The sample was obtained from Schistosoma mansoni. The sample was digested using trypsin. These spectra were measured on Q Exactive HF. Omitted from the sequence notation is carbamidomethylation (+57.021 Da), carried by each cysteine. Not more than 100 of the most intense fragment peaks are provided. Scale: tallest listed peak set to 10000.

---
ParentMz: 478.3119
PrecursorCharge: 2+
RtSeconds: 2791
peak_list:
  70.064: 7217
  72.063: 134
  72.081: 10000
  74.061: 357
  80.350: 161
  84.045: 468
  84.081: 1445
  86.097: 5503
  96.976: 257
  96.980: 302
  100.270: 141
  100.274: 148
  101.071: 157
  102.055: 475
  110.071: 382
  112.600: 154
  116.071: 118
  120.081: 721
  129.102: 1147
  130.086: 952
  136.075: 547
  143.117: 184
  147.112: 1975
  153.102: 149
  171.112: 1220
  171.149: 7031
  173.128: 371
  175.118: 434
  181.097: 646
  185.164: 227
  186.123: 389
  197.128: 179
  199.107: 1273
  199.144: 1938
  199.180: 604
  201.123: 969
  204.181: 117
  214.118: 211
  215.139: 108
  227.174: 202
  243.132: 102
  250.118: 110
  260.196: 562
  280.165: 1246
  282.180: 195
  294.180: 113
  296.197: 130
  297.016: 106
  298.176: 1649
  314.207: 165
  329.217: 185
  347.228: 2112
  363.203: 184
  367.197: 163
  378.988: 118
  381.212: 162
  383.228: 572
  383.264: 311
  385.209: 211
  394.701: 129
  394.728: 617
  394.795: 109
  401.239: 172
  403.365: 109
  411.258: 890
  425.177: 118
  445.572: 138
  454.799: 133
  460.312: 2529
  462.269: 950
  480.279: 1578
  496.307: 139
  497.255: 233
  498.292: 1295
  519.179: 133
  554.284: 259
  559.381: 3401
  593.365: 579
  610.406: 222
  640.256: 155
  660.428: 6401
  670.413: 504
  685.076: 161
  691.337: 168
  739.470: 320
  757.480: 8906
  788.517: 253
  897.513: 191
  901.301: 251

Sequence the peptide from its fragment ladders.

Since the precursor at m/z 478.3119 has charge 2+, its neutral mass is 954.609 Da.

y series, C-terminal end first, starting from the mass of water plus a proton (19.018):
y1 147.112: +128.094 = K
y2 260.196: +113.084 = L/I
y3 347.228: +87.032 = S
y4 460.312: +113.084 = L/I
y5 559.381: +99.069 = V
y6 660.428: +101.047 = T
y7 757.480: +97.052 = P
Subtract the last y ion from the whole peptide (MH+): 198.14 = maybe V + V

b ions: N-terminus first, starting mass one proton (1.007):
b2 199.144: +198.137 = maybe V + V
b3 296.197: +97.053 = P
b5 496.307: +200.110 = a gap that fits L/I + S, or T + V (order open)

These steps get as far as [198.137]PTVLSLK, leaving the gaps open. Each L may be isoleucine.

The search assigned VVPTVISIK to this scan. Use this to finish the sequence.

Gap 198.137 -> VV (198.137)
Peptide mass: 954.611 Da (calculated).

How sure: very high
Ions assigned: imm V (72.081), y7 (757.480), imm P (70.064), a2 (171.149), y6 (660.428), imm L/I (86.097), y5 (559.381), y4 (460.312), y3 (347.228), y1 (147.112), b2 (199.144), internal-VPT (298.176), imm K-NH3 (84.081), internal-PTVIS (498.292), internal-PT (199.107), internal-VPT-H2O (280.165), internal-PT-CO (171.112), y1-H2O (129.102), internal-TV (201.123), y1-NH3 (130.086), internal-PTVI (411.258), internal-PT-H2O (181.097), y2 (260.196), internal-TV-CO (173.128), imm T (74.061), y7-H2O (739.470), y3-H2O (329.217), internal-VP (197.128), internal-TVIS (401.239), internal-TVI (314.207), b5 (496.307), b3 (296.197)